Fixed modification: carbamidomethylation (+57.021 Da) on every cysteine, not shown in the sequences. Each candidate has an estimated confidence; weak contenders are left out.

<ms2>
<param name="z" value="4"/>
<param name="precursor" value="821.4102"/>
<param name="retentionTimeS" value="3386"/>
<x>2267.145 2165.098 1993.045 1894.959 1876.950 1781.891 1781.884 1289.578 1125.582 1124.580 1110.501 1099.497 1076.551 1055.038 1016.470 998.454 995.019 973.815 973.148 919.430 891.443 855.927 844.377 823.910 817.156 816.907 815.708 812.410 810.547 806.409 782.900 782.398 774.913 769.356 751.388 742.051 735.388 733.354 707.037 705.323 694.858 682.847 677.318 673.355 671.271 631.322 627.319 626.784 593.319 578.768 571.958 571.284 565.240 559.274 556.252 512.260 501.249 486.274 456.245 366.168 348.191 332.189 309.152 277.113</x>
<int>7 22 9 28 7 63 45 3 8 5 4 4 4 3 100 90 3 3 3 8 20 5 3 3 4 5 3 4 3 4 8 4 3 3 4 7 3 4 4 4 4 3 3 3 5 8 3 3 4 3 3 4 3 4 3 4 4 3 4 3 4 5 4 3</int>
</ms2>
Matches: {"AYLYDNKKPEAAAQFALVN(+0.98)GTPGGTSSYGYK": "80%", "AYLYDNKKPEAAAQFALVNGTPGGTSSYGYK picked at isotope +1": "5%"}
The extra dalton could be deamidation or an isotope peak.
Protein: Starch-binding associating with outer membrane (SAMN05444388_101373, A0A1M5GES7); Location: 226-256
Ion assignments, assuming the first: {"y5^2+": 309.152, "b3": 348.191, "y12-H2O^2+": 578.768, "b12^2+": 682.847, "b14^2+": 782.398, "b14^2+ M+1": 782.900, "prec-H2O^4+": 816.907, "prec-NH3^4+": 817.156, "y8-H2O": 844.377, "b15^2+": 855.927, "b16^2+": 891.443, "y9": 919.430, "y10-H2O": 998.454, "y10": 1016.470, "b19^2+": 1055.038, "b9-NH3": 1076.551, "y11-H2O": 1099.497, "y13": 1289.578, "b16": 1781.884, "b17-H2O": 1876.950, "b17": 1894.959, "b21": 2267.145}

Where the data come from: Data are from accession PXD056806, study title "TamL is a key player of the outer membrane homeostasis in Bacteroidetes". Source organism: Flavobacterium johnsoniae. The study asks what the TamA-like lipoprotein TamL does in the Bacteroidota Flavobacterium johnsoniae, using an IPTG-controlled TamL depletion strain. Cells were grown with IPTG (TamL expressed) or without it (TamL depleted), and outer membrane fractions and outer membrane vesicles were compared by label-free proteomics, with lipidomics and pull-downs as further analyses. Proteolysis was carried out with trypsin. Instrument used: timsTOF Pro.